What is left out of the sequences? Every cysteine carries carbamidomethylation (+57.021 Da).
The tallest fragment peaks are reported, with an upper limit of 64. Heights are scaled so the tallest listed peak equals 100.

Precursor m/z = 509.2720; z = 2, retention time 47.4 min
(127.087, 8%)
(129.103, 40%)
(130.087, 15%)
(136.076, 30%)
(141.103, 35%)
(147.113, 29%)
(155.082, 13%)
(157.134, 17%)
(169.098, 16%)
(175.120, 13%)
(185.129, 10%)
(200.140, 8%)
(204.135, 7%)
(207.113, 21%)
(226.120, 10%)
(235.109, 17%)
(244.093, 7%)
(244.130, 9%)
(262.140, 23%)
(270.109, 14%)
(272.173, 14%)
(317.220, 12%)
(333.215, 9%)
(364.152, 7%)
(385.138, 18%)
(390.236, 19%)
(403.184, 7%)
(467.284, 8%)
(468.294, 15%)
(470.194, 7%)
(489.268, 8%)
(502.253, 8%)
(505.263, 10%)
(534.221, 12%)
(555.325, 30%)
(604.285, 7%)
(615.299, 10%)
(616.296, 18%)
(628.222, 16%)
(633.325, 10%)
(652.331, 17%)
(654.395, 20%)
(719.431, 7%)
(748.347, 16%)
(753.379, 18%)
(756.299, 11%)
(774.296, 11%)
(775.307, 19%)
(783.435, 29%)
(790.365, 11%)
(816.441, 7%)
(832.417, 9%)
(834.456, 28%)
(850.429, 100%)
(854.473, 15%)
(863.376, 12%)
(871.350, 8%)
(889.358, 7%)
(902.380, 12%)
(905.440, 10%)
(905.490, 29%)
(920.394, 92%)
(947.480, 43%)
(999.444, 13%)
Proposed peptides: {"YAEVHLTGK": "99%"}
Molecular formula: C46H72N12O14; Calculated mass: 1016.5291 Da; Matched intensity: 23%; Cleavages seen: 6 of 8; Order taken from the database: H5-T7
Explained peaks: y1 = 147.113, y2 = 204.135, y5 = 555.325, y6 = 654.395, y7 = 783.435, y8 = 854.473, b2 = 235.109, b3 = 364.152, y1-H2O = 129.103, y1-NH3 = 130.087, a2 = 207.113, immonium Y = 136.076
Probable co-eluting peptide: APPTYGDLGK/2 at m/z 509.76, with b2 = 169.098, y3 = 317.220, y5 = 489.268, y6 = 652.331, y7 = 753.379, y8 = 850.429, y9 = 947.480

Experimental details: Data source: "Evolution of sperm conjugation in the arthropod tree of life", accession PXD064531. Sample conditions: organism: Cuerna striata; material: spermatostyles (pooled from several males); extract: SDS-PAGE gel slice, in-gel tryptic digest; fraction: gel slice 3. Proteins were cut into peptides with trypsin. Mass spectrometer used: Orbitrap Fusion Lumos.